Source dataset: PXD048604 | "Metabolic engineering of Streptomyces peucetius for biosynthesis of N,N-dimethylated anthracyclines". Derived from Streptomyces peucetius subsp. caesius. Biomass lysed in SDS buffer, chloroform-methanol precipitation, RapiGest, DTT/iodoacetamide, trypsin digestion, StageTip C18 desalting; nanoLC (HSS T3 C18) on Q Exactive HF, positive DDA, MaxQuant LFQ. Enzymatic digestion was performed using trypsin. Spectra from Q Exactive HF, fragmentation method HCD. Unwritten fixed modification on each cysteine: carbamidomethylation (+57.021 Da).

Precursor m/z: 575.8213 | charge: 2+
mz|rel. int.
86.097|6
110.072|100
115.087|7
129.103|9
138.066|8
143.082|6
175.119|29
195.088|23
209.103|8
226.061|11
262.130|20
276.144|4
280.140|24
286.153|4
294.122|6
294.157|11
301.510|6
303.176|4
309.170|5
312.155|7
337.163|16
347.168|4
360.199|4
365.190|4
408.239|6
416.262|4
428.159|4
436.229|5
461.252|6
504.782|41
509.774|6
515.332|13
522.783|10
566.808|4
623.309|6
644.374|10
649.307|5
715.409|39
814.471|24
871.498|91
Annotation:
y1 +R	175.119
y2 +Q	303.176
y3 +L	416.262
y4 +V	515.332
y5 +E	644.374
y6 +A	715.409
y7 +V	814.471
y8 +G	871.498
y9 2+ +H	504.782
b2 +AA	143.082
b3 +H	280.140
b4 +G	337.163
b5 +V	436.229
y2-NH3	286.153
b3-H2O	262.130
a2	115.087
internal HG	195.088
internal AH	209.103
internal HGV	294.157
internal AHGV	365.190
immonium L/I	86.097
immonium H	110.072
Shortlist: {"AAHGVAEVLQR": "99%"}
Formula: C49H83N17O15
Theoretical neutral mass: 1149.6255 Da
Precursor error: +2.3 ppm
Cleavages seen: 9 of 10
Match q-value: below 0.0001
Order not fixed by the main ion series: none